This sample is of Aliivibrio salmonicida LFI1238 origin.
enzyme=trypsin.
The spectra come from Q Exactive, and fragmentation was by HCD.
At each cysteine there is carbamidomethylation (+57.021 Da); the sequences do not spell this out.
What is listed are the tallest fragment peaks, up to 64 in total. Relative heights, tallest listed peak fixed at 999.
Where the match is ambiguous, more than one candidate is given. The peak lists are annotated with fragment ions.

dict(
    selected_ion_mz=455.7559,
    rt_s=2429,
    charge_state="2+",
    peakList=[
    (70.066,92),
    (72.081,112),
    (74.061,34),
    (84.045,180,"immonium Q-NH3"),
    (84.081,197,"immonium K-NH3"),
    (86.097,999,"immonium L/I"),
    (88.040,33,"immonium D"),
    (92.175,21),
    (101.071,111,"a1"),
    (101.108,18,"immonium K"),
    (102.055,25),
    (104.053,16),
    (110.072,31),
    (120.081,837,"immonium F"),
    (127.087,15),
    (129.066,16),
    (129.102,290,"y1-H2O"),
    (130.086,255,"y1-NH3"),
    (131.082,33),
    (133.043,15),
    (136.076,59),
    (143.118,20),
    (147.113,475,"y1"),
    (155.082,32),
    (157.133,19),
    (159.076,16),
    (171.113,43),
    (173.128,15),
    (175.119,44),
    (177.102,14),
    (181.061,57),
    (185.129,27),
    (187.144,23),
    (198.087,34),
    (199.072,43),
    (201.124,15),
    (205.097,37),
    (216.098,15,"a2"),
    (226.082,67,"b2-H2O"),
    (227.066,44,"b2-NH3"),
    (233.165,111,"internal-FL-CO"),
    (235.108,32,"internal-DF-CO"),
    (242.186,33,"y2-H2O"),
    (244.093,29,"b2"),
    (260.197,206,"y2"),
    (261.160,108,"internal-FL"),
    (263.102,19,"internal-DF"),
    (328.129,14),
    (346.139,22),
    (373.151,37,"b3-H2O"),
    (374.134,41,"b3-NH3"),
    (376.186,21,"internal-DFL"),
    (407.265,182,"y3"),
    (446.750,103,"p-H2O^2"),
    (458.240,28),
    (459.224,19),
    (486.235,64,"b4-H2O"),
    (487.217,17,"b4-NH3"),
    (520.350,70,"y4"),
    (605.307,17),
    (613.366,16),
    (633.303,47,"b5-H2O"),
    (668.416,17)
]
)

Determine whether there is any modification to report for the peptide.
No, none.

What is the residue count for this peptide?
It contains 7 residues.

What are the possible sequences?
QDFLFLK - very high, 99%

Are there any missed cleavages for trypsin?
There are none.

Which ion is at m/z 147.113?
The m/z 147.113 peak is y1, meaning the last residue (K), charge 1+.